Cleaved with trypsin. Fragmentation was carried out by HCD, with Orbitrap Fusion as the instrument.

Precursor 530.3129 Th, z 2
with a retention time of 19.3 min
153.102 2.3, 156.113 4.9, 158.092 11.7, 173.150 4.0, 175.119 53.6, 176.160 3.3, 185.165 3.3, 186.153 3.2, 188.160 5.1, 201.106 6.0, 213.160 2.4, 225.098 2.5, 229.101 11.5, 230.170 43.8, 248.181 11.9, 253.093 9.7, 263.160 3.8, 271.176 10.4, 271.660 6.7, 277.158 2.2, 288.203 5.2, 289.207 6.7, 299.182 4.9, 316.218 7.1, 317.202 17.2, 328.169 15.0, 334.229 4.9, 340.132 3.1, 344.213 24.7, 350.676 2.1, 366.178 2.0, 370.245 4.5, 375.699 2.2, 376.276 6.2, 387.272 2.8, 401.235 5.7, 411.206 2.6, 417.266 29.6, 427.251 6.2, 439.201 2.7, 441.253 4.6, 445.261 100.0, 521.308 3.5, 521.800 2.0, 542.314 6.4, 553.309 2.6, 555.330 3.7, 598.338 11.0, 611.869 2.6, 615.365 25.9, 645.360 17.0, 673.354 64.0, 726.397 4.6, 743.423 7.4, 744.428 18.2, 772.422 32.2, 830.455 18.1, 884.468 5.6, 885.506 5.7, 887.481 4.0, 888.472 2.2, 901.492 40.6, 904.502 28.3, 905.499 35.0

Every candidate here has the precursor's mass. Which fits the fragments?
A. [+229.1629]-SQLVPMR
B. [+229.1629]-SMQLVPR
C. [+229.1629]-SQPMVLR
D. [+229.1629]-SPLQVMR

C ([+229.1629]-SQPMVLR). b and y ions matched in the spectrum: 6 for A, 4 for B, 11 for C and 4 for D.

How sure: 99%
Interpreted peaks: 175.119 y1, 288.203 y2, 387.272 y3, 615.365 y5, 743.423 y6, 317.202 b1, 445.261 b2, 542.314 b3, 673.354 b4, 772.422 b5, 885.506 b6, 158.092 y1-NH3, 271.176 y2-NH3, 370.245 y3-NH3, 598.338 y5-NH3, 726.397 y6-NH3, 427.251 b2-H2O, 289.207 a1, 417.266 a2, 645.360 a4, 744.428 a5, 521.308 p-H2O²⁺, 521.800 p-NH3²⁺, 185.165 internal VL-CO, 201.106 internal PM-CO, 213.160 internal VL, 229.101 internal PM, 328.169 internal PMV, 441.253 internal PMVL, 230.170 tag ion